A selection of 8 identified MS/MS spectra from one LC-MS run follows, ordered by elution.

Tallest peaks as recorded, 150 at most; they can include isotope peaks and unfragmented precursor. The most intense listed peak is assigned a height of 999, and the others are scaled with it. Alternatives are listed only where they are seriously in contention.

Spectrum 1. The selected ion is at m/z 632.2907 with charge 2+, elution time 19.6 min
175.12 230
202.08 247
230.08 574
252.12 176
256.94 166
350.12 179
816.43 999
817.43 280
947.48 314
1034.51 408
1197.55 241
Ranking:
- NDSMSNNNLVR (confidence 0.90)
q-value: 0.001
Precursor neutral mass: 1262.567 Da
Fragment annotation:
- 816.43: y7
- 230.08: b2
- 1034.51: y9
- 947.48: y8
- 817.43: y7 13C
- 202.08: a2
- 175.12: y1

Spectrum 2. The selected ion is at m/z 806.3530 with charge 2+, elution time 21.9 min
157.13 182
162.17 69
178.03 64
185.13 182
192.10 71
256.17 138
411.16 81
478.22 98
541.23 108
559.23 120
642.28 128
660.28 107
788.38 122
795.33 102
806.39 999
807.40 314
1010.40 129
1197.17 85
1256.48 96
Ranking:
- ALATMNSQDMASDEK (confidence 0.90)
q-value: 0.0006
Precursor neutral mass: 1610.691 Da
Fragment annotation:
- 157.13: a2
- 185.13: b2
- 256.17: b3
- 1010.40: y9
- 795.33: y7
- 478.22: y4

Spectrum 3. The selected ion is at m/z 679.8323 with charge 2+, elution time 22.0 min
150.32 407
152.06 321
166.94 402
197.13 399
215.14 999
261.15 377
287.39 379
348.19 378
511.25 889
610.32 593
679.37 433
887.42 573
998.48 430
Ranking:
- ELTQNYVYSNK (confidence 0.99)
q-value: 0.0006
Precursor neutral mass: 1357.650 Da
Fragment annotation:
- 215.14: a2
- 511.25: y4
- 610.32: y5
- 887.42: y7
- 348.19: y3
- 261.15: y2

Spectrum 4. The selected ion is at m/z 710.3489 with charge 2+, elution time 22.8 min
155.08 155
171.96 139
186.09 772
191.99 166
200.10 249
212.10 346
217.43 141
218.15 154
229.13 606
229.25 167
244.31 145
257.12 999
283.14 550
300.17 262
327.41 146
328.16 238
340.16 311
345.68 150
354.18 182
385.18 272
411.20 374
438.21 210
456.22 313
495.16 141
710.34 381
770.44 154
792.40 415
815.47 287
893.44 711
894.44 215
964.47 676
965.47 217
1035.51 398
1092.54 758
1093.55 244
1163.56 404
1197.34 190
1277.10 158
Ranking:
- AGGAAGAATGGMSEIAK (confidence 0.99)
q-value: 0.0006
Precursor neutral mass: 1418.683 Da
Fragment annotation:
- 257.12: b4
- 186.09: b3
- 1092.54: y12
- 893.44: y9
- 964.47: y10
- 229.13: a4
- 792.40: y8
- 1163.56: y13
- 1035.51: y11
- 456.22: b7
- 385.18: b6
- 300.17: a5
- 200.10: int GAA
- 328.16: b5
- 965.47: y10 13C
- 894.44: y9 13C
- 438.21: b7-18
- 218.15: y2

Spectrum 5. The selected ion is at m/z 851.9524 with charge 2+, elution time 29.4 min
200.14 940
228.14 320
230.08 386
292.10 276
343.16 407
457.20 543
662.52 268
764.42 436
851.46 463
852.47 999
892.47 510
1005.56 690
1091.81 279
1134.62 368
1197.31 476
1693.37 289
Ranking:
- NINDLQLQTSTQSLK (confidence 0.90)
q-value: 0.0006
Precursor neutral mass: 1701.890 Da
Fragment annotation:
- 200.14: a2
- 1005.56: y9
- 457.20: b4
- 892.47: y8
- 764.42: y7
- 230.08: int ND
- 228.14: b2

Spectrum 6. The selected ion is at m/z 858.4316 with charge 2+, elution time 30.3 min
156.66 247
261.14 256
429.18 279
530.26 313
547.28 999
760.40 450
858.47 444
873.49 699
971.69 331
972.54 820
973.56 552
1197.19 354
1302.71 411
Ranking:
- DGNQDTIVINVPSTSR (confidence 0.90)
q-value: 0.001
Precursor neutral mass: 1714.849 Da
Fragment annotation:
- 547.28: y5
- 972.54: y9
- 873.49: y8
- 760.40: y7
- 530.26: y5-17

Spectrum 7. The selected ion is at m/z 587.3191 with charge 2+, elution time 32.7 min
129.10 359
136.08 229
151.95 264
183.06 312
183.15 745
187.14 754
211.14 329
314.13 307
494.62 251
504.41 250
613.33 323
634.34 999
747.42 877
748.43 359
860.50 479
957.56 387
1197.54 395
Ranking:
- TDPLIMNTIR (confidence 0.90)
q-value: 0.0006
Precursor neutral mass: 1172.624 Da
Fragment annotation:
- 634.34: y5
- 747.42: y6
- 183.15: int PL-28
- 860.50: y7
- 957.56: y8
- 748.43: y6 13C
- 211.14: int PL
- 314.13: b3

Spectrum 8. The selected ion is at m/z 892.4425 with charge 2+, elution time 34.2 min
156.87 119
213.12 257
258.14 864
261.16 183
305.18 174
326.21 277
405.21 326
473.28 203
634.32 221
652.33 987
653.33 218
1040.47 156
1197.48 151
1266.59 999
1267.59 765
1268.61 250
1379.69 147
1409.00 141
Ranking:
- SGLFLPESATEPSYTGK (confidence 0.90)
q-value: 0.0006
Precursor neutral mass: 1782.870 Da
Fragment annotation:
- 1266.59: y12
- 652.33: y6
- 258.14: b3
- 1267.59: y12 13C
- 405.21: b4
- 634.32: y6-18
- 653.33: y6 13C
- 261.16: int LF
- 305.18: y3

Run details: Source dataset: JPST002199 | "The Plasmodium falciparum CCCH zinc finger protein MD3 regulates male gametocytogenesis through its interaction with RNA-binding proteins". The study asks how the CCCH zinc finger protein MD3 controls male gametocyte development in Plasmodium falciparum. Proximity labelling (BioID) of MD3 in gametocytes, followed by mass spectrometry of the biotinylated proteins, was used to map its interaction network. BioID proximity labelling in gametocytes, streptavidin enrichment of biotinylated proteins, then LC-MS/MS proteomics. Sample details: organism: Plasmodium falciparum. Digestion protease: trypsin. The peptide ions were fragmented by HCD.